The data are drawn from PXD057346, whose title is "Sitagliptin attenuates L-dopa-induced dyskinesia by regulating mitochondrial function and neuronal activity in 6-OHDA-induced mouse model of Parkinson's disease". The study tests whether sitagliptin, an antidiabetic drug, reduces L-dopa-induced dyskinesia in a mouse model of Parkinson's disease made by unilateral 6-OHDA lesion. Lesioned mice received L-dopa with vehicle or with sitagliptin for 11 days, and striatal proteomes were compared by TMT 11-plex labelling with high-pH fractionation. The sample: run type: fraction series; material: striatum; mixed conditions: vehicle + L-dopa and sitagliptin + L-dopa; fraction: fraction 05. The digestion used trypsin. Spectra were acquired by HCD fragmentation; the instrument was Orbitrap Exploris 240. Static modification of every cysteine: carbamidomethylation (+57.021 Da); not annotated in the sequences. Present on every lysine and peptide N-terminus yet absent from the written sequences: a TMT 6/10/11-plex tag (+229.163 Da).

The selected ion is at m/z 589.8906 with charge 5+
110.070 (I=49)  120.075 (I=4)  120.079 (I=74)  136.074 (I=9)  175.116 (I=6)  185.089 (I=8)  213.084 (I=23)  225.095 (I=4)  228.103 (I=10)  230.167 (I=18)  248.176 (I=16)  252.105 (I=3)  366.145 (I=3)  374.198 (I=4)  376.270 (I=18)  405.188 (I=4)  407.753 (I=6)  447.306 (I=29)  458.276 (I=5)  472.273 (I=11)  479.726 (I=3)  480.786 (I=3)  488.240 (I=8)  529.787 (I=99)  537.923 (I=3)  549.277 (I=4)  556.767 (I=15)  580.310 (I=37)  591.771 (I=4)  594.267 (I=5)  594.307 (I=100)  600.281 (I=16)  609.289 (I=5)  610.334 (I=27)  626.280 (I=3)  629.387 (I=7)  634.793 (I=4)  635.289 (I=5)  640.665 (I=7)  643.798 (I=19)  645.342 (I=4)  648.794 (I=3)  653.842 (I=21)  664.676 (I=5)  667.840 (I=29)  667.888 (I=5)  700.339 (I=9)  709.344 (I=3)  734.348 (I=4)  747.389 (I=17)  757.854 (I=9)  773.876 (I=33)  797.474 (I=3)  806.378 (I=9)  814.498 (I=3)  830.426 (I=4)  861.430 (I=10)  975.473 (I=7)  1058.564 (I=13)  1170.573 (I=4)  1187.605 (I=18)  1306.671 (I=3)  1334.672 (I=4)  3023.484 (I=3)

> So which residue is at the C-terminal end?
Lysine (K)

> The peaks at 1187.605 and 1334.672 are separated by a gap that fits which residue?
The gap amounts to 147.067; the matching residue is phenylalanine (F) at residue mass 147.068.

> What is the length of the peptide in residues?
The peptide is 21 residues long.

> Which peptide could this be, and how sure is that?
LRFPAEDEFPDLSSHNNHM(+31.99)AK
Match confidence: 90%
Also possible: none

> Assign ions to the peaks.
Imm-H 110.07 | Imm-F 120.08 | internal PD-CO 185.09 | internal PD 213.08 | internal SH 225.10 | cleaved tag 230.17 | internal HN 252.11 | internal HNN 366.15 | y4(2+) 374.20 | y1 376.27 | b5(2+) 407.75 | y2 447.31 | b6(2+) 472.27 | y6-NH3(2+) 479.73 | y6(2+) 488.24 | b7(2+) 529.79 | y12(3+) 537.92 | y7(2+) 556.77 | y8-NH3(2+) 591.77 | b8(2+) 594.31 | y8(2+) 600.28 | y3 610.33 | b3-NH3 629.39 | y9-H2O(2+) 634.79 | y9-NH3(2+) 635.29 | y9(2+) 643.80 | b9(2+) 667.84 | y10(2+) 700.34 | y4 747.39 | y11(2+) 757.85 | b11(2+) 773.88 | b5-NH3 797.47 | y12(2+) 806.38 | b5 814.50 | b12(2+) 830.43 | y5 861.43 | y6 975.47 | b7 1058.56 | b8-NH3 1170.57 | b8 1187.61 | a9 1306.67 | b9 1334.67

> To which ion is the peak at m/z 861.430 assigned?
You are looking at y5 at m/z 861.430, which corresponds to the last 5 residues (NHMAK), charge 1+.

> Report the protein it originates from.
Creatine kinase B-type (Ckb, Q04447), residues 12 to 32.